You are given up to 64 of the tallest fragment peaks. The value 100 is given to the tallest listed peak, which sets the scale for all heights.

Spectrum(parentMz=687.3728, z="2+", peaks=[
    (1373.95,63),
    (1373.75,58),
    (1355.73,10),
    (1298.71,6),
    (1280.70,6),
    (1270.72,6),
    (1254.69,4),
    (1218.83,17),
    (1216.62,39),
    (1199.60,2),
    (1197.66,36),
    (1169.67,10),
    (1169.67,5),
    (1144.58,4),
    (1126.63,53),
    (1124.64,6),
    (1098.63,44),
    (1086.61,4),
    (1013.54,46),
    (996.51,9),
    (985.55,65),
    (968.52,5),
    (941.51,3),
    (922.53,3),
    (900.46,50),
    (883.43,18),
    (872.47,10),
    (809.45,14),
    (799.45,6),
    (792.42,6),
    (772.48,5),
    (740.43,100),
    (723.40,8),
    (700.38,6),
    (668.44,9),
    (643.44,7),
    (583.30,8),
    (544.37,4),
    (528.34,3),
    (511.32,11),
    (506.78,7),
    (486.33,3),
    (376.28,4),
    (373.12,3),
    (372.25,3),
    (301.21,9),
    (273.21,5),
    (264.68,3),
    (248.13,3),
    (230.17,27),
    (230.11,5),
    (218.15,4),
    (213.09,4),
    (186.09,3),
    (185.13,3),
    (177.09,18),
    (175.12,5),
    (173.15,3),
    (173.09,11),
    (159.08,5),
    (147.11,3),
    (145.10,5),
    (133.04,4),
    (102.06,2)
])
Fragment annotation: b(5) (740.43), a(7) (985.55), p (1373.75), b(8) (1126.63), b(6) (900.46), b(7) (1013.54), a(8) (1098.63), b(9) (1197.66), intact tag (230.17), b(6)-NH3 (883.43), y(2) (177.09), b(3)-NH3 (511.32), internal-AT (173.09), a(6) (872.47), a(9) (1169.67), b(1) (301.21), b(7)-NH3 (996.51), b(5)-NH3 (723.40), a(10) (1270.72), b(10) (1298.71), b(10)-H2O (1280.70), y(2)-H2O (159.08), y(3)-H2O (230.11), internal-AT-CO (145.10), a(1) (273.21), imm. C(cam) (133.04), internal-PD (213.09), b(2) (372.25), internal-PDC(cam) (373.12), internal-IA (185.13), b(3) (528.34), y(3) (248.13)
Top candidate: (tmt)-AARPDC(cam)IIATG (prob. 99%)
Modified residues: a TMT 6/10/11-plex tag on the N-terminus and carbamidomethylation on C6 | Molecular formula: C55[13C]4H101N16[15N]O18S | Calculated mass: 1372.7336 Da | Precursor error: -1.8 ppm | Share of listed intensity explained: 71% | Bonds covered: 9 of 10 | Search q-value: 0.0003 | Protein's organism: Cupriavidus necator | Cleavage: one end was not made by the enzyme | Order taken from the database: P4-D5

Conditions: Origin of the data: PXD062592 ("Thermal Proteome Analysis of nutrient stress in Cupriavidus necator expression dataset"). Biological source: Cupriavidus necator H16. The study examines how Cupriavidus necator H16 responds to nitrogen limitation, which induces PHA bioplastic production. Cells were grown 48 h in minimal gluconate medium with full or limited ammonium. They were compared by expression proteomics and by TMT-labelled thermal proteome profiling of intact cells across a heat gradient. Digestion was done with trypsin. The measurements were made on Q Exactive. Where isotope peaks gave a fragment's charge, it was converted to its singly charged m/z.